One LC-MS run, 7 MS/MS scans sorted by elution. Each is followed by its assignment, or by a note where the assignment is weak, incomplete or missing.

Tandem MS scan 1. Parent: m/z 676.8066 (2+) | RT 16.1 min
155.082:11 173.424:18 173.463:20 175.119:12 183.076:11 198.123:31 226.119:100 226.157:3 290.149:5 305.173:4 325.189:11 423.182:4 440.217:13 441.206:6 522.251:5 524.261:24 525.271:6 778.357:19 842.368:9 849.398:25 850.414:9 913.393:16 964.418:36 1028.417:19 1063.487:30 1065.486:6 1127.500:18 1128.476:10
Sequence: [Delta:H(2)C(2)]-AQVDAGNM[Oxidation]PHDR - 0.85
Theoretical neutral mass: 1351.5939 Da
Precursor mass error: +3.5 ppm
Bond coverage: 7 of 11
Organism: Fusobacterium nucleatum
Neutral mass: 1351.599 Da
Matched peaks: 175.119 = y1, 290.149 = y2, 524.261 = y4, 842.368 = y7, 913.393 = y8, 1028.417 = y9, 1127.500 = y10, 226.119 = b2, 325.189 = b3, 440.217 = b4, 1063.487 = b10, 849.398 = y8-CH4SO, 423.182 = b4-NH3, 198.123 = a2

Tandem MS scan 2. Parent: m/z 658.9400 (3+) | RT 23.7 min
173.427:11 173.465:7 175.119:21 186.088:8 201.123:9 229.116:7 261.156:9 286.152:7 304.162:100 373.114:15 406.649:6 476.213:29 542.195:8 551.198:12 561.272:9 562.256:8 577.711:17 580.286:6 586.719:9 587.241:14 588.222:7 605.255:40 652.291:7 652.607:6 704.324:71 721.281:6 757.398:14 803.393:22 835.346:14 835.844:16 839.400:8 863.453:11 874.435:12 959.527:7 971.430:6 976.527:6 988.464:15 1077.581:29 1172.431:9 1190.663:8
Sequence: SSDC[Carbamidomethyl]RDLENAVVEGDER, carrying an aluminium ion in place of three protons (+23.958 Da) at an undetermined site - 0.90
Organism: Fusobacterium nucleatum
Neutral mass: 1973.798 Da
Matched peaks: 175.119 = y1, 304.162 = y2, 476.213 = y4, 605.255 = y5, 704.324 = y6, 803.393 = y7, 874.435 = y8, 988.464 = y9, 373.114 = b6++, 551.198 = b9++, 1172.431 = b10, 586.719 = b10++, 286.152 = y2-H2O, 587.241 = y5-H2O, 588.222 = y5-NH3, 971.430 = y9-NH3, 542.195 = b9-H2O++, 577.711 = b10-H2O++, 186.088 = int NA

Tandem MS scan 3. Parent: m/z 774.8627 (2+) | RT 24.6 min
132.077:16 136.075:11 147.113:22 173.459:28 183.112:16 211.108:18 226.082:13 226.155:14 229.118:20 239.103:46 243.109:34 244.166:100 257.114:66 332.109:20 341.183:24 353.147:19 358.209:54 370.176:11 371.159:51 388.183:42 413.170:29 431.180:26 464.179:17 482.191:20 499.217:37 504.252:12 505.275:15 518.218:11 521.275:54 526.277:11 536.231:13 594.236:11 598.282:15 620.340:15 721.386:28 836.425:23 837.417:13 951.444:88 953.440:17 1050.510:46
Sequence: [Acetyl]-VDNQVDDTVYNPK - 0.85
Theoretical neutral mass: 1547.7104 Da
Precursor mass error: +0.3 ppm
Bond coverage: 11 of 12
Organism: Fusobacterium nucleatum
Neutral mass: 1547.711 Da
Matched peaks: 147.113 = y1, 244.166 = y2, 358.209 = y3, 521.275 = y4, 620.340 = y5, 721.386 = y6, 836.425 = y7, 951.444 = y8, 1050.510 = y9, 257.114 = b2, 371.159 = b3, 499.217 = b4, 598.282 = b5, 226.155 = y2-H2O, 341.183 = y3-NH3, 504.252 = y4-NH3, 239.103 = b2-H2O, 353.147 = b3-H2O, 482.191 = b4-NH3, 229.118 = a2, 243.109 = int NQ, 332.109 = int DDT, 431.180 = int VDDT, 136.075 = Y immonium

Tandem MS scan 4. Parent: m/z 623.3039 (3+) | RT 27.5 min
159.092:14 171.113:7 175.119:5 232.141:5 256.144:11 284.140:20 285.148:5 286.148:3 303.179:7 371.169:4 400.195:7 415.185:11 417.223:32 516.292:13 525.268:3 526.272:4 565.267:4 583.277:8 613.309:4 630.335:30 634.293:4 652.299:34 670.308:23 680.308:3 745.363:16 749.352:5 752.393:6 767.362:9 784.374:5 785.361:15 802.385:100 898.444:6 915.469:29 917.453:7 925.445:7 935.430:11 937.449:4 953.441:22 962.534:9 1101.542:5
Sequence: [Acetyl]-KEDPASPWLGDNVNAGR - 0.90
Theoretical neutral mass: 1866.8860 Da
Precursor mass error: +2.0 ppm
Bond coverage: 14 of 16
Organism: Fusobacterium nucleatum
Neutral mass: 1866.890 Da
Matched peaks: 175.119 = y1, 232.141 = y2, 303.179 = y3, 417.223 = y4, 516.292 = y5, 630.335 = y6, 745.363 = y7, 802.385 = y8, 915.469 = y9, 1101.542 = y10, 171.113 = b1, 415.185 = b3, 583.277 = b5, 670.308 = b6, 767.362 = b7, 953.441 = b8, 400.195 = y4-NH3, 613.309 = y6-NH3, 784.374 = y8-H2O, 785.361 = y8-NH3, 898.444 = y9-NH3, 565.267 = b5-H2O, 652.299 = b6-H2O, 749.352 = b7-H2O, 935.430 = b8-H2O, 925.445 = a8, 256.144 = int PW-CO, 284.140 = int PW, 159.092 = W immonium

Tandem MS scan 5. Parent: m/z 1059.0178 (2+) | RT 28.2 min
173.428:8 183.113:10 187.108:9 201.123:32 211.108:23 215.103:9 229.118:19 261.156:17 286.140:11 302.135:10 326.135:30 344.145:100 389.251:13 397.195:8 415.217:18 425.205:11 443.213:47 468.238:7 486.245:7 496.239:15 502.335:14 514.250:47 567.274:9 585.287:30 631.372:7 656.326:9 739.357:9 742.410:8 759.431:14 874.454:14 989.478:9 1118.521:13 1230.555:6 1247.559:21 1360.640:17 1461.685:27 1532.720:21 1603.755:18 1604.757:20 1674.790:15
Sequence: [Acetyl]-SVDVAAATLEEDDQELKNK - 0.85
Theoretical neutral mass: 2116.0172 Da
Precursor mass error: +1.8 ppm
Bond coverage: 16 of 18
Organism: Fusobacterium nucleatum
Neutral mass: 2116.021 Da
Matched peaks: 261.156 = y2, 389.251 = y3, 502.335 = y4, 631.372 = y5, 759.431 = y6, 874.454 = y7, 989.478 = y8, 1118.521 = y9, 1247.559 = y10, 1360.640 = y11, 1461.685 = y12, 1532.720 = y13, 1603.755 = y14, 1674.790 = y15, 229.118 = b2, 344.145 = b3, 443.213 = b4, 514.250 = b5, 585.287 = b6, 656.326 = b7, 742.410 = y6-NH3, 1230.555 = y10-NH3, 211.108 = b2-H2O, 326.135 = b3-H2O, 425.205 = b4-H2O, 496.239 = b5-H2O, 567.274 = b6-H2O, 739.357 = b8-H2O, 201.123 = a2, 415.217 = a4, 187.108 = int VD-CO, 215.103 = int VD, 1604.757 = y14 M+1

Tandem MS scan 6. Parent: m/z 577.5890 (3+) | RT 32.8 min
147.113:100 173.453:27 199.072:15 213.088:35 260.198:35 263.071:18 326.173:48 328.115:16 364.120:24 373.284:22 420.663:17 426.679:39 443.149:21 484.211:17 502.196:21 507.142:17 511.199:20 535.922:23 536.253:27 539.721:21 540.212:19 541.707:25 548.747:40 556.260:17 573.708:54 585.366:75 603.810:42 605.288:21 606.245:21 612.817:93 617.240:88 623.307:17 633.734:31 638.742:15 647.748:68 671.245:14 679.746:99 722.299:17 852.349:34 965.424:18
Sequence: M[Oxidation]DEDPLLYDPDIIK with a calcium ion in place of two protons (+37.947 Da); the site is not settled - 0.40
Neutral mass: 1729.745 Da
Matched peaks: 147.113 = y1, 260.198 = y2, 373.284 = y3, 623.307 = y5, 612.817 = y10++, 263.071 = b2, 507.142 = b4, 603.810 = y10-H2O++, 199.072 = b2-CH4SO, 328.115 = b3-CH4SO, 364.120 = a3, 556.260 = precursor-CH4SO+++, 326.173 = int DPL

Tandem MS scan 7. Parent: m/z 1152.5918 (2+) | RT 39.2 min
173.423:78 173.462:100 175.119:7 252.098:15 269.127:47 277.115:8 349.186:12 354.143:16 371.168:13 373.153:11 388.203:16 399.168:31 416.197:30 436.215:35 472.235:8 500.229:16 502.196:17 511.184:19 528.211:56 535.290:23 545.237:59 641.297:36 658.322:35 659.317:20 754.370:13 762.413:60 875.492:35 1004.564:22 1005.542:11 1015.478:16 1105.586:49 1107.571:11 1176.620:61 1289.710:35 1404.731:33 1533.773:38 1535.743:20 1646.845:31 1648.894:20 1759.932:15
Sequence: [Delta:H(2)C(2)]-QNFELLEDLATEIGGIVSSSR - 0.60
Neutral mass: 2303.169 Da
Matched peaks: 175.119 = y1, 349.186 = y3, 436.215 = y4, 535.290 = y5, 762.413 = y8, 875.492 = y9, 1105.586 = y11, 1176.620 = y12, 1289.710 = y13, 1404.731 = y14, 1533.773 = y15, 1646.845 = y16, 1759.932 = y17, 269.127 = b2, 416.197 = b3, 545.237 = b4, 658.322 = b5, 1015.478 = b8, 252.098 = b2-NH3, 399.168 = b3-NH3, 528.211 = b4-NH3, 641.297 = b5-NH3, 754.370 = b6-NH3, 388.203 = a3

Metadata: The sample was taken from Fusobacterium nucleatum subsp. nucleatum ATCC 23726. Recorded for this sample: strain: ATCC 23726. Protein cleavage by trypsin. MS2 spectra: HCD, acquired on Orbitrap Fusion.